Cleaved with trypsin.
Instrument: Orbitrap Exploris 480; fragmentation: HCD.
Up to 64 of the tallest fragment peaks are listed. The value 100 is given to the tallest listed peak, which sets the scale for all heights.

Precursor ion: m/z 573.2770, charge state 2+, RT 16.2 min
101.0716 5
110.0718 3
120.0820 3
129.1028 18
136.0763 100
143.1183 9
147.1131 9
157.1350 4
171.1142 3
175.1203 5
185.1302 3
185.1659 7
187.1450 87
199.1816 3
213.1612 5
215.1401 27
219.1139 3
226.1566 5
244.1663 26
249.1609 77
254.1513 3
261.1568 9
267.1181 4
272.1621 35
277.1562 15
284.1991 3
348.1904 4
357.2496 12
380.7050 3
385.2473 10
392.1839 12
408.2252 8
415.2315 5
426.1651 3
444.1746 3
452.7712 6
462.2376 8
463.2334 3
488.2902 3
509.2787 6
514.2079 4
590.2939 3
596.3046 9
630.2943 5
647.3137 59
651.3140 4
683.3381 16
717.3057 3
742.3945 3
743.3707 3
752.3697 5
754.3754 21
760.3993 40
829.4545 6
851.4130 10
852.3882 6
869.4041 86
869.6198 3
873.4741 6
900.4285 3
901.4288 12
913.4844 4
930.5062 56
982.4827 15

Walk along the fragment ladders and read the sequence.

With m/z 573.2770 and charge 2+, the precursor has a neutral mass of 1144.539 Da.

The y ladder begins at 19.018 (water plus a proton) and is read from the C-terminus:
y1 147.1131: +128.0953 = K
y2 261.1568: +114.0437 = N
y3 408.2252: +147.0684 = F
y4 509.2787: +101.0535 = T
y5 596.3046: +87.0259 = S
y6 683.3381: +87.0335 = S
y7 754.3754: +71.0373 = A
y8 869.4041: +115.0287 = D
y9 982.4827: +113.0786 = L/I
End of the y ladder to MH+: 163.06 = Y

b series, N-terminal end first, starting from the mass of a proton (1.007):
b2 277.1562: +276.1489 = tentatively L/I + Y, order unknown
b3 392.1839: +115.0277 = D

Assigned peptide YLDASSTFNK, theoretical mass 1144.540 Da. The mass differences alone cannot distinguish L from I.

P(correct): 0.90
Fragment assignments:
120.08  imm. F
129.10  y1-18
136.08  imm. Y
147.11  y1
249.16  a2
261.16  y2
277.16  b2
392.18  b3
408.23  y3
509.28  y4
596.30  y5
683.34  y6
754.38  y7
869.40  y8
982.48  y9
Apparently also in the isolation window: TLGLIGQNGSGK [z=2] - b2 215.14, b3 272.16, y4 348.19, b4 385.25, y6 590.29, y7 647.31, y8 760.40, y10 930.51